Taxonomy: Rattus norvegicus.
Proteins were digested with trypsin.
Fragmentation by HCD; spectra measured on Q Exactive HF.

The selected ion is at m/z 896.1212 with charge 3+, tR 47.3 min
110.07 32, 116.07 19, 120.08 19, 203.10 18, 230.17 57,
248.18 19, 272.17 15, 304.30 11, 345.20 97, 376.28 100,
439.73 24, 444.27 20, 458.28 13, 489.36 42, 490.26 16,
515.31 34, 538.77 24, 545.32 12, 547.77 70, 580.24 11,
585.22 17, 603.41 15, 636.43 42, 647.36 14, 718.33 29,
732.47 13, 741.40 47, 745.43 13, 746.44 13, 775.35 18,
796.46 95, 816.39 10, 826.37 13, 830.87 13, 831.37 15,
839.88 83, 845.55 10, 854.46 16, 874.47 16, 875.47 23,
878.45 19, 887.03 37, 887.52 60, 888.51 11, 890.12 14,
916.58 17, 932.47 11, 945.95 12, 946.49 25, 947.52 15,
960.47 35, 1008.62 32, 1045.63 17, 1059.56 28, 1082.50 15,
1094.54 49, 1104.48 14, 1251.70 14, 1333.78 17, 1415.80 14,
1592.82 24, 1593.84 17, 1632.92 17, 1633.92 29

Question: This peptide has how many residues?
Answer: Residues: 19.

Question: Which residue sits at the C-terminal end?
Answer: Residue: lysine (K).

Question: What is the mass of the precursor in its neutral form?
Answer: Take the m/z, subtract 1.00728, multiply what remains by 3, and you get 2685.342 Da.

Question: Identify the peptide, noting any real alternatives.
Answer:
1) [+229.1629]-N[+0.9840]GLPEHTDPEDNEIVC[+57.0215]FLK[+229.1629] (very high, 98%)

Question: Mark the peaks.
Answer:
ion	m/z
y1	376.28
b1	345.20
y4	796.46
b13++	839.88
b8++	547.77
tag ion	230.17
b8	1094.54
b5	741.40
y2	489.36
y3	636.43
b3	515.31
immonium H	110.07
y6	1008.62
b11++	718.33
b6++	439.73
y11	1592.82
b8-H2O++	538.77
immonium F	120.08
b6	878.45
b12++	775.35
PEDNE internal	585.22
b7++	490.26
b13-H2O++ isotope	831.37
y8	1251.70
p-H2O+++	890.12
b13-H2O++	830.87
b15++	945.95
PEHTD internal	580.24

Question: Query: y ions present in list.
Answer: y1, y2, y3, y4, y6, y8 and y11.

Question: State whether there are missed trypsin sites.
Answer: Count: 0.